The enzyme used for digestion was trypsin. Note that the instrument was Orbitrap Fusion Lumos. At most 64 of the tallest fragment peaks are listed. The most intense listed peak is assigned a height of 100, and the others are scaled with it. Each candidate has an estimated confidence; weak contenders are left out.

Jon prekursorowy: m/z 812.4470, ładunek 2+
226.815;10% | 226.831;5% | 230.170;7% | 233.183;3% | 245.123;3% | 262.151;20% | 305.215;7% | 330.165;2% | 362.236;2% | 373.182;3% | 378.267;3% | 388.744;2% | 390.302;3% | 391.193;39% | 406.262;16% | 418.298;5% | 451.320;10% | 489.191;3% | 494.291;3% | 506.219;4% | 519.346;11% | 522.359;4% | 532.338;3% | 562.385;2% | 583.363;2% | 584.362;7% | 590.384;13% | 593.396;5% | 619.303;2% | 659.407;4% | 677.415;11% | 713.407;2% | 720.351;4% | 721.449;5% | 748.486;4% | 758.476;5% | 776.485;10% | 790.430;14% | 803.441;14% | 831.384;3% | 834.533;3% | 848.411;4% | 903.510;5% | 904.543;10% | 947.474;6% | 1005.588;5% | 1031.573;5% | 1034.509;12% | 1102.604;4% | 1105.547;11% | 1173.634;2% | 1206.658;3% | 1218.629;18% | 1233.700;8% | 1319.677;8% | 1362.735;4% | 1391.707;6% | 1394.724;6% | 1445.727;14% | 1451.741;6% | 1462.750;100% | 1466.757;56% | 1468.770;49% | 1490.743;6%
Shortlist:
  (tmtpro)-TLASVQTLDESR	0.99
Calculated monoisotopic mass: 1622.8800 Da
Precursor error: -0.3 ppm
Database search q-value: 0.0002
Observed mass: 1622.879 Da
Annotated peaks: 391.193 [y3], 262.151 [y2], 1218.629 [y11], 406.262 [b1], 803.441 [parent-H2O^2+], 590.384 [b3], 1034.509 [y9], 1105.547 [y10], 677.415 [b4], 519.346 [b2], 776.485 [b5], 904.543 [b6], 1233.700 [b9], 305.215 [tag ion], 947.474 [y8], 1005.588 [b7], 758.476 [b5-H2O], 720.351 [y6], 848.411 [y7], 506.219 [y4], 659.407 [b4-H2O], 1362.735 [b10], 748.486 [a5], 489.191 [y4-NH3], 378.267 [a1], 245.123 [y2-NH3], 831.384 [y7-NH3], 373.182 [y3-H2O], 562.385 [a3], 619.303 [y5], 330.165 [internal TLD]
Probable co-eluting peptide: (tmtpro)-INEEIQAAK(tmtpro), charge 2, m/z 812.48; its peaks: 451.320 [y1], 522.359 [y2], 532.338 [b2], 593.396 [y3], 721.449 [y4], 790.430 [b4], 834.533 [y5], 903.510 [b5], 1031.573 [b6], 1102.604 [b7], 1206.658 [y8]